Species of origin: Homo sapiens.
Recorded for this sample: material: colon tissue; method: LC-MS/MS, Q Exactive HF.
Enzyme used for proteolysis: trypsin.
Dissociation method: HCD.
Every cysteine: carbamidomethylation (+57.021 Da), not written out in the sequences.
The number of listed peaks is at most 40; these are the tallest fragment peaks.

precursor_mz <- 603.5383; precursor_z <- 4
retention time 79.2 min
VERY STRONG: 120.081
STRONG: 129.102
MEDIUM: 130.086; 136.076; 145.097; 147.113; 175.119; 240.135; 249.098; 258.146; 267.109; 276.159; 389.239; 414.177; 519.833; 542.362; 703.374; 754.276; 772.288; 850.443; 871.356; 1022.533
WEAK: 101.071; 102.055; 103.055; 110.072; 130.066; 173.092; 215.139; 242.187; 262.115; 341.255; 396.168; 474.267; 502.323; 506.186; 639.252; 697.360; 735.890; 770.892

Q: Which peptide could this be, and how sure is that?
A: EHFQDDVFNEKGWNYILEK - almost certain, 99%

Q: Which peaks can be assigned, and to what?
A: imm Q 101.071, a1 102.055, imm H 110.072, imm F 120.081, y1-H2O 129.102, y2-NH3^2+ 130.066, y1-NH3 130.086, imm Y 136.076, y1 147.113, b2-H2O 249.098, y2-H2O 258.146, b2 267.109, y2 276.159, y3 389.239, b3-H2O 396.168, b3 414.177, y4 502.323, int. FQDD 506.186, b5-H2O 639.252, y11^2+ 697.360, b6-H2O 754.276, y12^2+ 770.892, b6 772.288, b7 871.356, y8 1022.533

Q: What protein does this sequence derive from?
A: Nicotinamide phosphoribosyltransferase (NAMPT, P43490), residues 89 to 107.

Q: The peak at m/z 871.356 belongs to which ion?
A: The signal at m/z 871.356 corresponds to b7, namely the first 7 residues (EHFQDDV), charge 1+.

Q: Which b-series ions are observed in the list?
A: b2, b3, b6 and b7.